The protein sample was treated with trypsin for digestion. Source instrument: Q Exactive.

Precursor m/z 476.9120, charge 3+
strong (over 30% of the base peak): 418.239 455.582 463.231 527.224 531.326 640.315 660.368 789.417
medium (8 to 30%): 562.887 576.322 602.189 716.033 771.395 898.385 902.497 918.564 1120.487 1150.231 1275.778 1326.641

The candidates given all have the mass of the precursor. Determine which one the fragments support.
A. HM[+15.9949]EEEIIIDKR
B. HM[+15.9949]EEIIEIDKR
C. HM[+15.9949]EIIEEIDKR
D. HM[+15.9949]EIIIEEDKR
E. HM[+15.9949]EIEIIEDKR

Answer: C, HM[+15.9949]EIIEEIDKR. In terms of matched b and y ions, the counts are 3 for A, 4 for B, 8 for C, 5 for D and 4 for E.

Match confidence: 99%
Explained peaks:
418.239: y3
455.582: parent-CH4SO+++
463.231: b4-CH4SO
527.224: b4
531.326: y4
640.315: b5
660.368: y5
771.395: y6-H2O
789.417: y6
898.385: b7
902.497: y7